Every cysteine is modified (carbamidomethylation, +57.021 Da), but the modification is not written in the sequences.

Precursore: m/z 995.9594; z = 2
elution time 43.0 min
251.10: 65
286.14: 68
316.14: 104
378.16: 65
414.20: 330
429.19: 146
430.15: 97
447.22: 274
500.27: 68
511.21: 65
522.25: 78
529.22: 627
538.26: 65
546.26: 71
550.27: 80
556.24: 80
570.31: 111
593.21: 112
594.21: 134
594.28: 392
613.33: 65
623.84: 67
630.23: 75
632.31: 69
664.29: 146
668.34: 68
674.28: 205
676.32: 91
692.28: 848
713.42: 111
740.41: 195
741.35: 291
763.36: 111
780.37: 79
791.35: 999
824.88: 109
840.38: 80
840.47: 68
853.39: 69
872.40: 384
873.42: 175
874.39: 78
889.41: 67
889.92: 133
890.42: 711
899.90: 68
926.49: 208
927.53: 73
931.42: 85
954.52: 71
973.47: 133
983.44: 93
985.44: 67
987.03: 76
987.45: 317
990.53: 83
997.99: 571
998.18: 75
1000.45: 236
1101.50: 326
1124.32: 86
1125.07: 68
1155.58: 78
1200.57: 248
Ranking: {"VDAGADYVVTQMFFDNAK": "near certain, 99%"}
Chemical formula: C89H131N21O29S; Precursor mass error: -5.0 ppm; Share of listed intensity explained: 63%; Cleavages seen: 12 of 17; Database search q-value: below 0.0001; Measured neutral mass: 1989.904 Da
Peak annotations:
  286.14 b(3)
  414.20 b(5)
  447.22 y(4)
  511.21 b(6)-H2O
  529.22 b(6)
  594.28 y(5)
  664.29 a(7)
  674.28 b(7)-H2O
  692.28 b(7)
  741.35 y(6)
  763.36 a(8)
  780.37 y(13)-H2O(2+)
  791.35 b(8)
  824.88 y(14)(2+)
  853.39 y(15)(2+)
  872.40 y(7)
  890.42 b(9)
  973.47 b(10)-H2O
  983.44 y(8)-NH3
  987.45 precursor-NH3(2+)
  1000.45 y(8)
  1101.50 y(9)
  1200.57 y(10)

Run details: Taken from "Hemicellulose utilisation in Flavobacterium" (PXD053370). Derived from Flavobacterium sp. F52. Sample details: material: whole cells; medium: minimal A medium with glucose. Proteins were subjected to digestion with trypsin. The experiment used Orbitrap Fusion as its mass spectrometer.